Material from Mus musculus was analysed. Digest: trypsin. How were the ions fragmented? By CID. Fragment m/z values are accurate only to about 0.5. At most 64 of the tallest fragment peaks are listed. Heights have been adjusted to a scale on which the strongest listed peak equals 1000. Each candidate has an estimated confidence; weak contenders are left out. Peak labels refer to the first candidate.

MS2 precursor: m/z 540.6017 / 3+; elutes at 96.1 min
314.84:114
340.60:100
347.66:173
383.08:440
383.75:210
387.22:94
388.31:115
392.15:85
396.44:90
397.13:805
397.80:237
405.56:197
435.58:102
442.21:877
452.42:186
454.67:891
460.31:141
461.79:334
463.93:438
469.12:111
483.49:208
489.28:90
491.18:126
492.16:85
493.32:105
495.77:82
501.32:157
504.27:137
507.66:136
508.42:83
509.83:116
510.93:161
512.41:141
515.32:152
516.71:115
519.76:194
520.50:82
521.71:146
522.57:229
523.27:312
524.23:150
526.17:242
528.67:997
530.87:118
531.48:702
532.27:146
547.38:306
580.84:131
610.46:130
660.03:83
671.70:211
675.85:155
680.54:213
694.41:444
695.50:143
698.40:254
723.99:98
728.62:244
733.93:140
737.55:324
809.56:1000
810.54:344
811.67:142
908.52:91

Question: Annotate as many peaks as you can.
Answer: 460.31: y4; 547.38: y5 +S; 694.41: y6 +F; 809.56: y7 +D; 405.56: y7^2; 461.79: y8^2 +L; 469.12: b4; 463.93: b9^2; 580.84: b11^2 +FS; 737.55: b14^2 +SLL; 698.40: b7 or y13^2; 695.50: y6 M+1; 810.54: y7 M+1

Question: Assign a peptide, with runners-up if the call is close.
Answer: SHEDAGTLDFSSLLK
Confidence: 99%

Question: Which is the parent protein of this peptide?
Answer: Myosin-binding protein C, cardiac-type (Mybpc3, Q3UIK0), residues 292 to 306.